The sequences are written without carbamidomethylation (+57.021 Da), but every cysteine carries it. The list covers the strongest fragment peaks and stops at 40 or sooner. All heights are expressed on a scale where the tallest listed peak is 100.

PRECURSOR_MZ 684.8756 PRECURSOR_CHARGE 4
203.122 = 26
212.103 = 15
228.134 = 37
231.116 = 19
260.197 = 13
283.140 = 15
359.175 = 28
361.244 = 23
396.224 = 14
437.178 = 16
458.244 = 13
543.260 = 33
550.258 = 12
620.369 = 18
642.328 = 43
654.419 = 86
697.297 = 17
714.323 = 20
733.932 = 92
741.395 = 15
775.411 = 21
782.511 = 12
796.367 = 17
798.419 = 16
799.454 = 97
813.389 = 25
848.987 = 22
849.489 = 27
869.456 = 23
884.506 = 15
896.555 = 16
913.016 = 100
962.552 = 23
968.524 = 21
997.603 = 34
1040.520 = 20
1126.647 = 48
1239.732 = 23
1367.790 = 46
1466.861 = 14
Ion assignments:
ion	m/z
y2	260.197
y3	361.244
y6	654.419
y7	782.511
y8	896.555
y9	997.603
y10	1126.647
y11	1239.732
y11 2+	620.369
y13	1367.790
y14	1466.861
y14 2+	733.932
y15 2+	799.454
y16 2+	848.987
y17 2+	884.506
y18 2+	913.016
y19 2+	962.552
b7	714.323
b8	813.389
b11	1040.520
b5-NH3	437.178
b6-NH3	550.258
b7-NH3	697.297
b8-NH3	796.367
VM-CO internal	203.122
NP internal	212.103
VGA internal	228.134
VM internal	231.116
PNA internal	283.140
GAVM internal	359.175
PNAL internal	396.224
PNALM[Oxidation] internal	543.260
PNALM[Oxidation]V internal	642.328
y16 2+ 13C	849.489
Candidate sequences:
#1 GNPNALM[Oxidation]VVGAVMVGAIETNKPPVTLK | near certain, 99%
Modified residues: oxidation on M7; Molecular formula: C120H206N32O36S2; Mass error: +0.7 ppm; Cleavages seen: 16 of 26; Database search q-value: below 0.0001; Species: Cupriavidus necator; Observed mass: 2735.473 Da

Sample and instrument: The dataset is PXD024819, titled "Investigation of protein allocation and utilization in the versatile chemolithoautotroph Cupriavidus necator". The sample was sourced from Cupriavidus necator H16. Sample details: strain: H16 (DSM 428); genome: GCA_000009285.2; material: whole cells; setting: chemostat steady state; medium: minimal medium, ammonium limitation (fructose carbon source); dilution rate: 0.20 per hour. The peptides result from digestion with trypsin. These are HCD spectra acquired on Q Exactive HF.